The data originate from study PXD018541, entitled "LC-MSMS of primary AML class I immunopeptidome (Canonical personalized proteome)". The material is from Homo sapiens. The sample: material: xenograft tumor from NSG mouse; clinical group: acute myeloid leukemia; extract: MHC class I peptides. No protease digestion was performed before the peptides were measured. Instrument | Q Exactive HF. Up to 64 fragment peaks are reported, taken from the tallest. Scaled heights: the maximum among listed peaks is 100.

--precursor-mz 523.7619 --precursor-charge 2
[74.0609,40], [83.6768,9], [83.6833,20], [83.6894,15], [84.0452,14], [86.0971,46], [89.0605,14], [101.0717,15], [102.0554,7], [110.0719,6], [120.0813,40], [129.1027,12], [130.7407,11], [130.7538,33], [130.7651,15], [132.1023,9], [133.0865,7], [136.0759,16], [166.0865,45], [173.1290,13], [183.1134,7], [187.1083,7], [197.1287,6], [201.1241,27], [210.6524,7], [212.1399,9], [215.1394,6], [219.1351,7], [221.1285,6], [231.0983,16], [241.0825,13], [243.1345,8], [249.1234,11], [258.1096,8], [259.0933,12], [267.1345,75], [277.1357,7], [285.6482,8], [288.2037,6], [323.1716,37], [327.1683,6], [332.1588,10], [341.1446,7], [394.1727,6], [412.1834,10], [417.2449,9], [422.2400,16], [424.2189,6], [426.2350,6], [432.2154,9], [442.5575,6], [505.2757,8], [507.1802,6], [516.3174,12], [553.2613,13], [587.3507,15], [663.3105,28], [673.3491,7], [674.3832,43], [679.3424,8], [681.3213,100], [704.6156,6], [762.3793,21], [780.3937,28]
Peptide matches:
1) QETPPQVTF (99%)
Modified residues: none | Mass error: +1.2 ppm | Matched intensity: 50% | Bonds covered: 5 of 8 | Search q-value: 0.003 | Source protein: Capping protein, Arp2/3 and myosin-I linker protein 2 (CARMIL2, Q6F5E8) | Precursor neutral mass: 1045.509 Da | Order taken from the database: Q1-E2, T3-P5
Labelled peaks: y(1) = 166.0865 | y(2) = 267.1345 | b(2) = 258.1096 | b(5) = 553.2613 | b(6) = 681.3213 | b(7) = 780.3937 | y(2)-H2O = 249.1234 | b(2)-NH3 = 241.0825 | b(3)-H2O = 341.1446 | b(6)-H2O = 663.3105 | b(7)-H2O = 762.3793 | a(1) = 101.0717 | int(PPQ) = 323.1716 | int(PPQV) = 422.2400 | int(TPPQ) = 424.2189 | int(PQVT) = 426.2350 | imm T = 74.0609 | imm E-H2O = 84.0452 | imm E = 102.0554 | imm F = 120.0813